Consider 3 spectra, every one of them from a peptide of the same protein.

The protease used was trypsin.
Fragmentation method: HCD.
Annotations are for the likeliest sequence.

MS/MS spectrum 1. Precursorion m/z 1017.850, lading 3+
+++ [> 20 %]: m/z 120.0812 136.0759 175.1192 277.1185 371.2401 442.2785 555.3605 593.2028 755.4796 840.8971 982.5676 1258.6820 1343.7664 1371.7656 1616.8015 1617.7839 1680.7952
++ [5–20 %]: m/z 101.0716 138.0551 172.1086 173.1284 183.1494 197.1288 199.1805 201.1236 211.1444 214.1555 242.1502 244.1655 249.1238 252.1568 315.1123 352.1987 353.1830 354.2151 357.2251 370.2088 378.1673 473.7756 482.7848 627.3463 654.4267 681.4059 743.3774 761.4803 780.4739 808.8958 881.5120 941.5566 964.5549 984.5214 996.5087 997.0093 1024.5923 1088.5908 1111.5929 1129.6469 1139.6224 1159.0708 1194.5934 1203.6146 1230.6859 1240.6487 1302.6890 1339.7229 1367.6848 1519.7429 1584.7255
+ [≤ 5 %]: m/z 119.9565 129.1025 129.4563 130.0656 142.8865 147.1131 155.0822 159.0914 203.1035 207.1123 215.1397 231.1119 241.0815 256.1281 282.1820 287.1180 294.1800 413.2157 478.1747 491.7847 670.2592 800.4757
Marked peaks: y1 175.12; y3 371.24; y4 442.28; y5 555.36; y6 654.43; y7 755.48; y8 941.56; y9 1088.59; y10 1203.61; y14 1680.80; y14^2 840.90; b2 201.12; b3 357.23; b6 681.41; b7 780.47; b8 881.51; b9 982.57; b9^2 491.78; b10 1129.65; b11 1258.68; b12 1371.77; y3-17 354.22; y9-64 1024.59; y10-64 1139.62; y11-64 1302.69; y13-64 1519.74; y14-64 1616.80; y14-64^2 808.90; b9-18 964.55; b9-18^2 482.78; a2 173.13; a11 1230.69; a12 1343.77; internal-PG 155.08; internal-LP-28 183.15; internal-PV 197.13; internal-TT 203.10; internal-LP 211.14; internal-TF-18 231.11; internal-TF 249.12; internal-FE 277.12; internal-IAP 282.18; internal-PGC[+57.0215] 315.11; internal-TFE 378.17; internal-PGC[+57.0215]Y 478.17; internal-PGC[+57.0215]YD 593.20; Q immonium 101.07; F immonium 120.08; Y immonium 136.08; W immonium 159.09
Plausible peptides:
  SIRPQVVTTFELPGC[+57.0215]YDM[+15.9949]WTVIAPVR, confident, 99%

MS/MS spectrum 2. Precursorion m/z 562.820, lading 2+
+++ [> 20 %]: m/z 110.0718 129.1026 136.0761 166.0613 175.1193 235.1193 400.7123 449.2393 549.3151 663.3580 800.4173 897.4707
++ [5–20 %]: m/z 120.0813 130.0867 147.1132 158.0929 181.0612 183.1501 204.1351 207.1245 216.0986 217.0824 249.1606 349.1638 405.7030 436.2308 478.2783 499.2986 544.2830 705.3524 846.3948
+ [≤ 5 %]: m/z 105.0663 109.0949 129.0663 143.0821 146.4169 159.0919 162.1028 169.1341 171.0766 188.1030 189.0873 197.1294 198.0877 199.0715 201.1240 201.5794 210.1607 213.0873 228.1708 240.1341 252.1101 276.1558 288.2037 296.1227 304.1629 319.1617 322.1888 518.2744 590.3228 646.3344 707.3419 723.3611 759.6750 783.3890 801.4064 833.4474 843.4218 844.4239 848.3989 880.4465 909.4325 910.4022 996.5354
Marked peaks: y1 175.12; y2 322.19; y3 436.23; y4 549.32; y5 663.36; y6 800.42; y6^2 400.71; y7 897.47; y7^2 449.24; y8 996.54; b2 228.17; y1-17 158.09; y5-17 646.33; y6-17 783.39; y7-17 880.45; b2-18 210.16; internal-VP-28 169.13; internal-VP 197.13; internal-PH-28 207.12; internal-PH 235.12; internal-HN 252.11; internal-PHN 349.16; internal-PHNINF 723.36; H immonium 110.07; F immonium 120.08
Plausible peptides:
  KVPHNINFR, confident, 99%

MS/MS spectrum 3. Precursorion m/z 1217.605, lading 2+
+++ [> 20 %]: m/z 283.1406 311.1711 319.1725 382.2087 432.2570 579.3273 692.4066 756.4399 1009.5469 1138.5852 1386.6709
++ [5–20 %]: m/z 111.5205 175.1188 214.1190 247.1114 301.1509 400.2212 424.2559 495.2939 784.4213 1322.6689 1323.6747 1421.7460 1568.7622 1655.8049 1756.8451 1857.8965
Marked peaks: y1 175.12; y3 319.17; y4 432.26; y5 579.33; y6 692.41; y9 1009.55; y10 1138.59; y12 1386.67; b3 214.12; b4 301.15; b5 400.22; y12-64 1322.67; y13-64 1421.75; y15-64 1655.80; y17-64 1857.90; b4-18 283.14; b5-18 382.21; b6-18 495.29; b9-18 784.42; internal-M[+15.9949]V 247.11; y12-64 isotope 1323.67
Plausible peptides:
  AAASVLTTSM[+15.9949]VTM[+15.9949]EPGYLFLGSR, confident, 99%

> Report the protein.
Cleavage and polyadenylation specificity factor subunit 1 (CPSF1, Q10570, Homo sapiens).

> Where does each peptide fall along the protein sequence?
AAASVLTTSMVTMEPGYLFLGSR (365-387), SIRPQVVTTFELPGCYDMWTVIAPVR (518-543), KVPHNINFR (894-902).

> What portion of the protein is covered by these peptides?
Coverage = 58/1443 residues = 4%.